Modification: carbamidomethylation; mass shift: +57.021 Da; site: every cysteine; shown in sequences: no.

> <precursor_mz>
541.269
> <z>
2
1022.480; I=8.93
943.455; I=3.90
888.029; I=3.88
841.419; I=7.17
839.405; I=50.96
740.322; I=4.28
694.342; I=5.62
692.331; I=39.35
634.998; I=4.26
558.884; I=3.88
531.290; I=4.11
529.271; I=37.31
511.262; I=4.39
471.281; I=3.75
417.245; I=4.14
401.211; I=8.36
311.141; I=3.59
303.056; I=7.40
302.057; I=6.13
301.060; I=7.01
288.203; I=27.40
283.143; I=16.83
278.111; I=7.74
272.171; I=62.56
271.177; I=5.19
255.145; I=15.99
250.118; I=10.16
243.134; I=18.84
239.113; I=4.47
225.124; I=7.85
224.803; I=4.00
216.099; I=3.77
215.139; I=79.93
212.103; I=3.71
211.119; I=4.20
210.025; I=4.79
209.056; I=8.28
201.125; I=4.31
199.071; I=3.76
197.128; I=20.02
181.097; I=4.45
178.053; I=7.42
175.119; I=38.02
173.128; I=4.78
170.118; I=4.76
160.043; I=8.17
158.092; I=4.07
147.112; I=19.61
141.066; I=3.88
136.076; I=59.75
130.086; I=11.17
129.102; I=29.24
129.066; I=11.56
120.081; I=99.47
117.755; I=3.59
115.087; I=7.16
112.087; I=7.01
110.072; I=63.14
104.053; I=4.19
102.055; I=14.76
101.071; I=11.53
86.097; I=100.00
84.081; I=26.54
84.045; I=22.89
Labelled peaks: y1 +R (175.12); y2 +P (272.17); y3 +E (401.21); y4 +Q (529.27); y5 +Y (692.33); y6 +F (839.41); b2 +EI (243.13); y1-NH3 (158.09); y2-NH3 (255.15); y4-H2O (511.26); b2-H2O (225.12); a1 (102.06); a2 (215.14); internal-FY-CO (283.14); internal-FY (311.14); imm E-H2O (84.05); imm L/I (86.10); imm Q (101.07); imm R-NH3 (112.09); imm F (120.08); imm Y (136.08)
Top hit: EIFYQEPR
Posterior probability: 99%
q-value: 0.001
Neutral mass: 1080.523 Da

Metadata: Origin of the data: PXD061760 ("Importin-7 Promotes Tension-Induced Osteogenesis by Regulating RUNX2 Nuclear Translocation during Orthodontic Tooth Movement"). The sample material stems from Rattus norvegicus. The study asks how the nuclear transport receptor importin-7 (IPO7) promotes tension-induced osteogenesis during orthodontic tooth movement. Rat bone marrow mesenchymal stem cells (BMSCs) under cyclic tensile strain were lysed, IPO7 was immunoprecipitated with an IgG control, and the co-precipitated proteins were identified by LC-MS/MS. Proteins were proteolysed with trypsin. The mass spectrometer used for acquisition was Q Exactive. Fragments with a clear isotope pattern were recalculated as singly charged ions.